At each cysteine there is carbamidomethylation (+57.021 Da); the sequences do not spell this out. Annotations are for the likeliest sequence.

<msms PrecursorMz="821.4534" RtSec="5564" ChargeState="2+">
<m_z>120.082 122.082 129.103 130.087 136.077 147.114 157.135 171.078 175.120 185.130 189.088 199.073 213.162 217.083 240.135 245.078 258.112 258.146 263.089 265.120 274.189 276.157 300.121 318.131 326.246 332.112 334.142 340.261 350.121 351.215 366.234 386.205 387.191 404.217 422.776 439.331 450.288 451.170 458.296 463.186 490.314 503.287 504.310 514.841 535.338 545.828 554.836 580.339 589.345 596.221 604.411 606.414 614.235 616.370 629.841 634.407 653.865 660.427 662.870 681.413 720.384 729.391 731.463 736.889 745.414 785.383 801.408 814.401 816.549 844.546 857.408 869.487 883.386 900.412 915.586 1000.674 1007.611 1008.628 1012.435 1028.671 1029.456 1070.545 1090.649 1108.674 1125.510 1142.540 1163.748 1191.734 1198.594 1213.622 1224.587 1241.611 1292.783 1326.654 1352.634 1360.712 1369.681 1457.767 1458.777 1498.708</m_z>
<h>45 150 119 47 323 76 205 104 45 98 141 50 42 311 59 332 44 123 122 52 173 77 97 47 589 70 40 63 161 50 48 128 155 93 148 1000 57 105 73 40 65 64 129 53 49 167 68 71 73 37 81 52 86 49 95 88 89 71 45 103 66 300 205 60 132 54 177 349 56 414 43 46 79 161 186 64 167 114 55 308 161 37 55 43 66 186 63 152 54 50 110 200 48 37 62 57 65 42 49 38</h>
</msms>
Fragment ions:
m/z 263.089: y2 +ED
m/z 350.121: y3 +S
m/z 451.170: y4 +T
m/z 614.235: y5 +Y
m/z 1360.712: y12
m/z 1457.767: y13 +P
m/z 729.391: y13²⁺
m/z 185.130: b2 +AL
m/z 535.338: b5 +PPR
m/z 634.407: b6 +V
m/z 731.463: b7 +P
m/z 366.234: b7²⁺
m/z 844.546: b8 +L
m/z 422.776: b8²⁺
m/z 915.586: b9 +A
m/z 458.296: b9²⁺
m/z 1028.671: b10 +L
m/z 514.841: b10²⁺
m/z 1191.734: b11 +Y
m/z 1292.783: b12 +T
m/z 245.078: y2-H2O
m/z 332.112: y3-H2O
m/z 596.221: y5-H2O
m/z 720.384: y13-H2O²⁺
m/z 681.413: b13-H2O²⁺
m/z 157.135: a2
m/z 606.414: a6
m/z 816.549: a8
m/z 1000.674: a10
m/z 300.121: int TSE-H2O
m/z 318.131: int TSE
m/z 351.215: int PPR
m/z 450.288: int PPRV
m/z 660.427: int PPRVPL
m/z 136.077: immonium Y
m/z 1458.777: y13+i
Ranked matches:
1. ALPPRVPLALYTSED, 99%
Chemical formula: C75H120N18O23
Explained intensity: 37%
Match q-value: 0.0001
Order taken from the database: A1-L2, P4-R5, E14-D15

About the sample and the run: Species in the dataset: Ixodes scapularis and Oryctolagus cuniculus. Laser-captured cement from skin cryosections extracted in urea buffer, reduced (TCEP), alkylated (iodoacetamide), trypsin-digested in solution; nanoflow reversed-phase C18 LC-MS/MS on Easy NanoLC II with Q Exactive, searched against tick and rabbit proteins. Sample conditions: extract: urea protein extract, trypsin digest. Protein cleavage by trypsin. The experiment used Q Exactive HF as its mass spectrometer.